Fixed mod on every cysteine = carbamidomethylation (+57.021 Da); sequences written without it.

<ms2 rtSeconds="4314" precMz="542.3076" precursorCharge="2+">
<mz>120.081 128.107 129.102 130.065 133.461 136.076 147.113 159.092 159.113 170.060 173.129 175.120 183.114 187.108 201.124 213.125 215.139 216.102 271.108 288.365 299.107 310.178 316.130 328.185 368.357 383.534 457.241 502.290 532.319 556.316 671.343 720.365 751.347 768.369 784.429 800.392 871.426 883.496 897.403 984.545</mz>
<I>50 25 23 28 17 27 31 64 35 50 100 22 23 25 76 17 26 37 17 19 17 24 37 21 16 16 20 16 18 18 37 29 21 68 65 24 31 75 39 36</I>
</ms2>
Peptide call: VTVIDVFYK
Conf.: confident
Mass error: -0.5 ppm; Intensity explained: 44%; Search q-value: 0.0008; Source protein: Filaggrin-2 (FLG2, Q5D862); Residues: 9-17; Protein's organism: Homo sapiens; Order not fixed by the main ion series: V6-F7
Peak labels:
mz,ion
120.081,immonium F
129.102,y1-H2O
136.076,immonium Y
147.113,y1
173.129,a2
183.114,b2-H2O
201.124,b2
310.178,y2
556.316,y4
671.343,y5
784.429,y6
883.496,y7
984.545,y8

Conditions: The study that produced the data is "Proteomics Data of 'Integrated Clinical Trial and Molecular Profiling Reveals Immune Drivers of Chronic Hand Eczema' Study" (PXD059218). The sample material stems from Homo sapiens. This study profiled chronic hand eczema patients and ran a placebo-controlled trial of dupilumab over 16 weeks. Shotgun proteomics was done on lesional skin biopsies at baseline and week 16, and on serum from patients and healthy donors. The sample was digested using trypsin. MS instrument: Orbitrap Exploris 480 | fragmentation: HCD.